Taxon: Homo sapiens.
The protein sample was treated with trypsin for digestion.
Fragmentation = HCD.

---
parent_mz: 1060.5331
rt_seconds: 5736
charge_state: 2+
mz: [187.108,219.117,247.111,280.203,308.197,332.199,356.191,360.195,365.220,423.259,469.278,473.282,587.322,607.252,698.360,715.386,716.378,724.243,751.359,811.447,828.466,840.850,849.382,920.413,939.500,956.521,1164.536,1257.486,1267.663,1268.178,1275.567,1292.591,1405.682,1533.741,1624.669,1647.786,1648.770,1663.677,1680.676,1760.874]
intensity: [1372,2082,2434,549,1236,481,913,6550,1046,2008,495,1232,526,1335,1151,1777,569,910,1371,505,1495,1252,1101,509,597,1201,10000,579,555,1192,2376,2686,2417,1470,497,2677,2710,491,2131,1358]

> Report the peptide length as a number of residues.
18 amino acid residues.

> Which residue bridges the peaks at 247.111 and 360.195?
The residue mass of leucine or isoleucine (L/I) is 113.084, which matches the gap of 113.084.

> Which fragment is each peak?
y5 = 607.252, y7 = 849.382, y8 = 920.413, y10 = 1164.536, y11 = 1292.591, y12 = 1405.682, y13 = 1533.741, y14 = 1647.786, y15 = 1760.874, b2 = 247.111, b3 = 360.195, b4 = 473.282, b5 = 587.322, b6 = 715.386, b7 = 828.466, b8 = 956.521, y11-NH3 = 1275.567, b6-NH3 = 698.360, b7-NH3 = 811.447, b8-NH3 = 939.500, a2 = 219.117, a3 = 332.199, internal-INQ = 356.191, internal-IINQ = 469.278

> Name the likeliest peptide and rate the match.
M[+15.9949]VIINQLQPFAEIC[+57.0215]NDAK (99%)

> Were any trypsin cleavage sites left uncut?
The peptide contains none.

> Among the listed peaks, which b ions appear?
b2, b3, b4, b5, b6, b7 and b8.

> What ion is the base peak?
The m/z 1164.536 peak is y10, meaning the last 10 residues (PFAEICNDAK), charge 1+.

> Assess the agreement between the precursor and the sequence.
The calculated value is m/z 1060.5294, and the resulting error is +3.5 ppm.